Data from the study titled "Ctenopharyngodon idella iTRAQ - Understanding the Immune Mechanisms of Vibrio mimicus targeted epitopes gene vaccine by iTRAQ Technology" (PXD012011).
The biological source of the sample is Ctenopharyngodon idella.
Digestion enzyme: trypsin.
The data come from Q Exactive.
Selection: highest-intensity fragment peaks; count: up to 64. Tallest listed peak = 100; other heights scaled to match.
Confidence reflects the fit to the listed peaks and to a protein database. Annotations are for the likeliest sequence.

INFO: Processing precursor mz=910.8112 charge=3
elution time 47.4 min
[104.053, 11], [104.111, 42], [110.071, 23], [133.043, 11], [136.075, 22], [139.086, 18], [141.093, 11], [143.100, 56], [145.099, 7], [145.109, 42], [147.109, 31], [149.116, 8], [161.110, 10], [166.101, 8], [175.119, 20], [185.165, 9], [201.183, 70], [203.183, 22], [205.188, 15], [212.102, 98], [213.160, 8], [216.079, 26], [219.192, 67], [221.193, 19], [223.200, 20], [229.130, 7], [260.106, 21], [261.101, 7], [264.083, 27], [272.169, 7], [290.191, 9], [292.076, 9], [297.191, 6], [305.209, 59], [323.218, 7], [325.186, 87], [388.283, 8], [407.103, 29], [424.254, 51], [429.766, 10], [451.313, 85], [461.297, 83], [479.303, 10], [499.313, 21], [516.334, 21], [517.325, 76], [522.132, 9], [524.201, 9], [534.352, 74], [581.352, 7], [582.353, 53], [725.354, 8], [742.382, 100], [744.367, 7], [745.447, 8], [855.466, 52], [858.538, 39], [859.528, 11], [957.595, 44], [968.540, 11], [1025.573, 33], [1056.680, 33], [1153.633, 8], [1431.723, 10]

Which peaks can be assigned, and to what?
451.313 [y1], 582.353 [y2], 742.382 [y3], 855.466 [y4], 968.540 [y5], 1025.573 [y6], 1153.633 [y7], 534.352 [b2], 745.447 [b4], 858.538 [b5], 429.766 [b5++], 957.595 [b6], 479.303 [b6++], 1056.680 [b7], 725.354 [y3-NH3], 516.334 [b2-H2O], 517.325 [b2-NH3], 325.186 [PNL internal], 407.103 [C[Carbamidomethyl]MD internal], 424.254 [PNLV internal], 522.132 [C[Carbamidomethyl]MDD internal], 104.053 [Imm-M], 133.043 [Imm-C(cam)], 305.209 [whole tag]

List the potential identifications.
- TK[iTRAQ8plex]PNLVVC[Carbamidomethyl]MDDQGLIC[Carbamidomethyl]MK[iTRAQ8plex] (confident, 99%)

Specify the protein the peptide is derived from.
Fatty acid-binding protein adipocyte-type (A0A7M3THG9), residues 37 to 54.

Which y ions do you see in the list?
y1, y2, y3, y4, y5, y6 and y7.

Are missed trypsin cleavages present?
Missed sites: 0.

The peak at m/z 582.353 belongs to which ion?
The peak at m/z 582.353 is y2: the last 2 residues (MK), charge 1+.